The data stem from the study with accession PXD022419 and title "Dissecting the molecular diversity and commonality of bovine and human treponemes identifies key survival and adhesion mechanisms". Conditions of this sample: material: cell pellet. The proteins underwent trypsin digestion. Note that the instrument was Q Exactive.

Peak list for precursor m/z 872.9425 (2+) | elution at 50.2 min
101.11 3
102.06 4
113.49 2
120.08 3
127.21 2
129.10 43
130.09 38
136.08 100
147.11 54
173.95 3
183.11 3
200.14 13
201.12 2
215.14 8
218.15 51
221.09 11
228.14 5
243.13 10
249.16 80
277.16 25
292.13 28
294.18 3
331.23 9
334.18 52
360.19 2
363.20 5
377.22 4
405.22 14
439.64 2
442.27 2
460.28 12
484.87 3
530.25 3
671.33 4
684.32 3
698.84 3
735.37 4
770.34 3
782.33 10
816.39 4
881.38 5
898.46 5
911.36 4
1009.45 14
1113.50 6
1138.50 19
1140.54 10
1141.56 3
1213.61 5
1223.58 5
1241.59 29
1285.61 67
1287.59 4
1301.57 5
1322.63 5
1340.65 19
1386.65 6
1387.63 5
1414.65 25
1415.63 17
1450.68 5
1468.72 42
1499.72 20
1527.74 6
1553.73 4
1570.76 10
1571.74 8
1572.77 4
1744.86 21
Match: LYGAVTNQTLSDELAK + a sodium ion in place of a proton (+21.982 Da) (site open) (prob. 0.90)
Protein match: Large ribosomal subunit protein bL9 (rplI, A0A0B7GV99)
Position in protein: 89-104
Observed mass: 1743.870 Da
Annotated peaks: y1 at 147.11, y2 at 218.15, y3 at 331.23, y4 at 460.28, y6 at 684.32, y8 at 898.46, y10 at 1140.54, y11 at 1241.59, y12 at 1340.65, y14 at 1468.72, y15++ at 816.39, b2 at 277.16, b3 at 334.18, b4 at 405.22, b12 at 1285.61, b13 at 1414.65, b14 at 1527.74, y1-H2O at 129.10, y1-NH3 at 130.09, y2-H2O at 200.14, y2-NH3 at 201.12, y4-H2O at 442.27, y11-H2O at 1223.58, a2 at 249.16, a4 at 377.22, a13 at 1386.65, internal-TL at 215.14, internal-YG at 221.09, internal-GAV at 228.14, internal-EL at 243.13, internal-YGA at 292.13, immonium K at 101.11, immonium E at 102.06, immonium Y at 136.08